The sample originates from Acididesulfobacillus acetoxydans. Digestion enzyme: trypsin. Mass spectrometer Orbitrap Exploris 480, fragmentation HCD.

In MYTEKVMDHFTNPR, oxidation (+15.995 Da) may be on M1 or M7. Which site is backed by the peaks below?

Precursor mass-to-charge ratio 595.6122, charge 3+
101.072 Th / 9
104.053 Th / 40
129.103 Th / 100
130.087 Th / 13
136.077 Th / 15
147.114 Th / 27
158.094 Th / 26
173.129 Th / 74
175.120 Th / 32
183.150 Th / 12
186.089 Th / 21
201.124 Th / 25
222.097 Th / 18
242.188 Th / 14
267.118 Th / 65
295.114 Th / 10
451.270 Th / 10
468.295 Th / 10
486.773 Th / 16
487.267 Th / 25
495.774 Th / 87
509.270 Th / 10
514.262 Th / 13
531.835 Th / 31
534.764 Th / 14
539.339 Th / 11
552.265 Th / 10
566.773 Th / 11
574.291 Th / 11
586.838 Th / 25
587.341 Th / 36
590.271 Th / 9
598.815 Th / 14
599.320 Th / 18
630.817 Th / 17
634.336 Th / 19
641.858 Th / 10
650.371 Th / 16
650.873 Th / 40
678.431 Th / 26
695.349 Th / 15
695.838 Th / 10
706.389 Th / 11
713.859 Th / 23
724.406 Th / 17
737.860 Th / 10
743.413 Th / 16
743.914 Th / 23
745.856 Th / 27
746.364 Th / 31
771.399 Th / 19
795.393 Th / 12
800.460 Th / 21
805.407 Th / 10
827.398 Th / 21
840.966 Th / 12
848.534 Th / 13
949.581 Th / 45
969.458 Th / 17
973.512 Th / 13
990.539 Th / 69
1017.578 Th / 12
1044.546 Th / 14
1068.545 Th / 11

It is on M7, making the peptide MYTEKVM(+15.99)DHFTNPR. The observation of y10++ at 630.817, y12++ at 745.856 and y13++ at 827.398 is consistent with M7 and inconsistent with M1.

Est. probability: 99%
What each peak is: 104.05 = imm(M); 136.08 = imm(Y); 158.09 = y1-NH3; 175.12 = y1; 267.12 = a2; 295.11 = b2; 487.27 = y4; 566.77 = y9++; 598.82 = y10-CH4SO++; 599.32 = y10-CH4SO++ M+1; 630.82 = y10++; 634.34 = y5; 713.86 = y12-CH4SO++; 745.86 = y12++; 746.36 = y12++ M+1; 771.40 = y6; 795.39 = y13-CH4SO++; 827.40 = y13++; 969.46 = y8-CH4SO